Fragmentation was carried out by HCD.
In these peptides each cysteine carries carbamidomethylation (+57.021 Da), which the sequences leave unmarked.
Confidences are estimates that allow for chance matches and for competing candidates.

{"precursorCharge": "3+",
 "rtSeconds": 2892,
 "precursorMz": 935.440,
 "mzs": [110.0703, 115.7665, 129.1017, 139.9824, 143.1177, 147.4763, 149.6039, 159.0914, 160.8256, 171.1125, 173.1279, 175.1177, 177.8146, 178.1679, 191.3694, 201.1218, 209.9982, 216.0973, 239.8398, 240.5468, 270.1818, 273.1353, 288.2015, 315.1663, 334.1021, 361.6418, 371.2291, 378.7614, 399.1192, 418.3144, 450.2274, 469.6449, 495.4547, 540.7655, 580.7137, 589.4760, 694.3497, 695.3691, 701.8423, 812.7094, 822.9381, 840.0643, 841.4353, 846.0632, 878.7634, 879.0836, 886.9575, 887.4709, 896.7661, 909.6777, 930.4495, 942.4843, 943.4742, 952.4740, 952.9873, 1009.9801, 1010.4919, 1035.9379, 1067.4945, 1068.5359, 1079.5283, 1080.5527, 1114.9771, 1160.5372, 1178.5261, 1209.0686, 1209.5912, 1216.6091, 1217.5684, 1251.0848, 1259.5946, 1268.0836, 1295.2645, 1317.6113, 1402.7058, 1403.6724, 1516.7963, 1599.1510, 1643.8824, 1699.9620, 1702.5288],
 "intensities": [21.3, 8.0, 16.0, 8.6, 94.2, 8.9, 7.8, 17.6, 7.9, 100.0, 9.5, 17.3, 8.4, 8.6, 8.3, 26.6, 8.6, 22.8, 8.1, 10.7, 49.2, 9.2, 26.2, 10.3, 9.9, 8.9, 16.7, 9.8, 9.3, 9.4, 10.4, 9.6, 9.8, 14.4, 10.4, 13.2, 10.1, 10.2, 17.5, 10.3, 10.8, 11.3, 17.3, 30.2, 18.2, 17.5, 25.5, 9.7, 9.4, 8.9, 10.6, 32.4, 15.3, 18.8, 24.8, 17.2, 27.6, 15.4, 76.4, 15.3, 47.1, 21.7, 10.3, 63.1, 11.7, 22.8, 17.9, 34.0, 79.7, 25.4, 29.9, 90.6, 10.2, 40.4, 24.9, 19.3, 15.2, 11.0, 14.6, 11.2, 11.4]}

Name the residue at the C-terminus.
R = arginine.

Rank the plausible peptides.
GIVTNWDDMEKIWHHTFYNELR (confidence 99%)

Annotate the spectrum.
- y1, 175.1177
- y2, 288.2015
- y5, 694.3497
- y6, 841.4353
- y7, 942.4843
- y8, 1079.5283
- y9, 1216.6091
- y13++, 886.9575
- y14++, 952.4740
- y15++, 1009.9801
- y16++, 1067.4945
- y17++, 1160.5372
- y18++, 1217.5684
- y19++, 1268.0836
- y20++, 1317.6113
- b2, 171.1125
- b3, 270.1818
- b4, 371.2291
- b12++, 701.8423
- y14-H2O++, 943.4742
- a2, 143.1177
- int(VT-CO), 173.1279
- int(VT), 201.1218
- int(TN), 216.0973
- int(VTN), 315.1663
- imm H, 110.0703
- imm W, 159.0914